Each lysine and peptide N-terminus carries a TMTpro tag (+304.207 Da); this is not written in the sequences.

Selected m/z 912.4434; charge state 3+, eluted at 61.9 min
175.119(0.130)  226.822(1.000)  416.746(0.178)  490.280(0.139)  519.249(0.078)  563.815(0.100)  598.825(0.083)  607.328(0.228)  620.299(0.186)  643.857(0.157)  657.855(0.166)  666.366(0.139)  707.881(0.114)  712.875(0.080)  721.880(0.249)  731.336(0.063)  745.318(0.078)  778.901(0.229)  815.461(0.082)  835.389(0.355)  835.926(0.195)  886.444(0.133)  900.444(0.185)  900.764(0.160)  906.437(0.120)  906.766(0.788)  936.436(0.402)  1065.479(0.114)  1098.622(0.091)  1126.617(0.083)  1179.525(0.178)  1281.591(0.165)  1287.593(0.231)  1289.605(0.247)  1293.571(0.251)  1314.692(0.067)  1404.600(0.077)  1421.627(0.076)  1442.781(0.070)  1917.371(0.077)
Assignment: RLEEFFSTQNNETSQTSQER [very high]
Mods: only the fixed ones
Precursor mass error: -1.3 ppm
Cleavages seen: 13 of 19
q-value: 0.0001
From protein: ABC-type transporter with fused ATP-binding and permease domain (Bd2542, Q6MK69)
Residues: 312-331
Precursor neutral mass: 2734.308 Da
Residues the ladder does not order: R1-E4, S14-Q15, S17-E19
Fragment matches:
175.119  y1
416.746  b4 2+
490.280  b5 2+
519.249  y4
563.815  b6 2+
598.825  b7-NH3 2+
607.328  b7 2+
620.299  y5
657.855  b8 2+
712.875  b9-H2O 2+
721.880  b9 2+
731.336  y6-NH3
778.901  b10 2+
815.461  b4-NH3
835.389  y7
835.926  b11 2+
900.444  b12 2+
906.437  precursor-H2O 3+
906.766  precursor-NH3 3+
936.436  y8
1065.479  y9
1098.622  a6
1126.617  b6
1179.525  y10
1293.571  y11
1314.692  b8
1404.600  y12-NH3
1421.627  y12

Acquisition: Taxon: Bdellovibrio bacteriovorus HD100. Experimental condition: strain: HD100 and K-12 MG1655; material: cell pellet; genotype: wild type; medium: Ca/HEPES buffer. The proteins had been digested by trypsin. Acquisition instrument: Orbitrap Fusion Lumos.